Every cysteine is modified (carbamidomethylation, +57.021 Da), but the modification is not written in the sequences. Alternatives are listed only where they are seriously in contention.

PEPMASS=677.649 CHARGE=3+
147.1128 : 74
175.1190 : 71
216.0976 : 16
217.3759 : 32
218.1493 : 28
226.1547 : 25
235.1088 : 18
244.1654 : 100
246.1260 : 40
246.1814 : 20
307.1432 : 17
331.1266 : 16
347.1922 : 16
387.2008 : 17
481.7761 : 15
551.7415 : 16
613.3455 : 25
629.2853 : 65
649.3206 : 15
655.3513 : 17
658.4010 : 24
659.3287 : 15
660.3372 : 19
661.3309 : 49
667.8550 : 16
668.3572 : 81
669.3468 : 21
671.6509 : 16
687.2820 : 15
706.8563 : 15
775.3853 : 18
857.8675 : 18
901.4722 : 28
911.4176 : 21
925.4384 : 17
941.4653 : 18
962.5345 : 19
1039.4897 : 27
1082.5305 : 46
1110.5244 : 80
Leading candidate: ASYCHSISSHNEVNAGAVK (0.90)
PTMs: only the fixed ones | Chemical formula: C84H131N27O30S | Calculated mass: 2029.9276 Da | Explained intensity: 17% | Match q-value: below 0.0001 | Order not fixed by the main ion series: A1-C4, S6-H10, N11-E12, V13-G16
Ions assigned:
147.1128: y1
246.1814: y2
671.6509: prec-H2O 3+
687.2820: b12 2+
706.8563: y14 2+
775.3853: y15 2+
857.8675: b16 2+
901.4722: y9

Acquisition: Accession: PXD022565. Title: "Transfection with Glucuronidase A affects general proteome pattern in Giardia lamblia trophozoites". The sample was obtained from Giardia duodenalis assemblage B. The proteins underwent trypsin digestion. Note that the data were acquired on Q Exactive HF with HCD fragmentation.